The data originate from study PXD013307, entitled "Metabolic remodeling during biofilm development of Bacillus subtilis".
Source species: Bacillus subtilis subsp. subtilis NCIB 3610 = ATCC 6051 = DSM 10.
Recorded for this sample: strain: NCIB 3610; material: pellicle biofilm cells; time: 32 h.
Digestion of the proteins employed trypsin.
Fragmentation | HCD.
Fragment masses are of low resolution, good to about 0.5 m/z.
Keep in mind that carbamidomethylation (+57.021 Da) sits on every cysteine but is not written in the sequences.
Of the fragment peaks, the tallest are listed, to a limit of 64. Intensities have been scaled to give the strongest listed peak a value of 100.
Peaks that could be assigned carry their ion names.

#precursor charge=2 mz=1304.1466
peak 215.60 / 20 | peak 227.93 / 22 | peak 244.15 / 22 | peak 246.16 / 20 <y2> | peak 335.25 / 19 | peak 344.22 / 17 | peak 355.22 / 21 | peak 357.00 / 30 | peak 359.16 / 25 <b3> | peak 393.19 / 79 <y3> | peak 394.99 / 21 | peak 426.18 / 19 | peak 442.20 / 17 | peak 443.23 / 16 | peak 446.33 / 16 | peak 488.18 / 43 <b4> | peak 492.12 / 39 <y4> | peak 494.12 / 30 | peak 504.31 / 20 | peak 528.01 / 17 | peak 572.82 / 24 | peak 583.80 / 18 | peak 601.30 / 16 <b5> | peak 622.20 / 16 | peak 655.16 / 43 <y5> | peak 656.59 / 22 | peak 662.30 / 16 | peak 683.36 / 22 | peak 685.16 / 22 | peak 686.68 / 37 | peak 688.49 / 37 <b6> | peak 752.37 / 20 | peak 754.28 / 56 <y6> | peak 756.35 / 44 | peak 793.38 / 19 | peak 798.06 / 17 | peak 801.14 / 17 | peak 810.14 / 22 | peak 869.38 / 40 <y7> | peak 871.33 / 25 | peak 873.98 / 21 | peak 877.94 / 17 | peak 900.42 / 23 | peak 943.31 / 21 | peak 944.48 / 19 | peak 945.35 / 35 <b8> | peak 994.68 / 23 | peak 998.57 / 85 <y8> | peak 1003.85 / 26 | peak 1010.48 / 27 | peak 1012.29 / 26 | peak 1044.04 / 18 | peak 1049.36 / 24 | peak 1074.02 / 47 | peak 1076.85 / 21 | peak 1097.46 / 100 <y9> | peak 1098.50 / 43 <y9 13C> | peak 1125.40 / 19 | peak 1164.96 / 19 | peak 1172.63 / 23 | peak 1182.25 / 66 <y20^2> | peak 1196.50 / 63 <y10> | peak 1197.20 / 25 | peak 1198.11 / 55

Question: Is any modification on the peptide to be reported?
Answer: No reportable modification.

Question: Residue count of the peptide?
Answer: Residues: 22.

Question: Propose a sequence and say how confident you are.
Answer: MLNELSQEELSHVVEDVYVFAR - 99%

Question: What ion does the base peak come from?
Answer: Peak m/z 1097.46 -> y9: the last 9 residues (VEDVYVFAR), charge 1+.

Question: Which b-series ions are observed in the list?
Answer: b3, b4, b5, b6 and b8.